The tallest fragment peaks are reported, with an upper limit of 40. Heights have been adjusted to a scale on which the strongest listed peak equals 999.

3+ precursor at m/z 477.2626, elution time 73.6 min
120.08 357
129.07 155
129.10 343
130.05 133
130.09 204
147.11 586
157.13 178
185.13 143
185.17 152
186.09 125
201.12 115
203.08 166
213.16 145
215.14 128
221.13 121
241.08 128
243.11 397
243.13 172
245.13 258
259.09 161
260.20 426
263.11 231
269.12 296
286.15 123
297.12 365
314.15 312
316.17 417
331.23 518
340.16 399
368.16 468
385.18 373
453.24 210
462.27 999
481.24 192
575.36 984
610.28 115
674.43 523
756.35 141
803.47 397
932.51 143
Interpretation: AGNAALEEVIMALK (near certain, 98%)
Modified residues: none; Calculated monoisotopic mass: 1428.7647 Da; Intensity explained: 83%; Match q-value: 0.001; Protein match: Homocitrate synthase (nifV, A0A857DKU3); Precursor neutral mass: 1428.766 Da; Residues whose order the peaks leave open: A1-G2
Ions assigned:
120.08 357 ?
129.07 155 b2
129.10 343 y1-H2O
130.05 133 ?
130.09 204 y1-NH3
147.11 586 y1
157.13 178 int AL-CO
185.13 143 int AL
185.17 152 int VI-CO
186.09 125 int NA
201.12 115 ?
203.08 166 int MA
213.16 145 int VI
215.14 128 int LE-CO
221.13 121 ?
241.08 128 int EE-H2O
243.11 397 b3
243.13 172 int LE
245.13 258 int IM
259.09 161 int EE
260.20 426 y2
263.11 231 ?
269.12 296 ?
286.15 123 ?
297.12 365 b4-NH3
314.15 312 b4
316.17 417 int IMA
331.23 518 y3
340.16 399 ?
368.16 468 b5-NH3
385.18 373 b5
453.24 210 ?
462.27 999 y4
481.24 192 b6-NH3
575.36 984 y5
610.28 115 b7-NH3
674.43 523 y6
756.35 141 b8
803.47 397 y7
932.51 143 y8

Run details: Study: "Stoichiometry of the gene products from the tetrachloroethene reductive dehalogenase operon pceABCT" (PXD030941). Sample source (organism): Dehalobacter restrictus. The protease here was trypsin. Instrument = Orbitrap Exploris 480; fragmentation = HCD.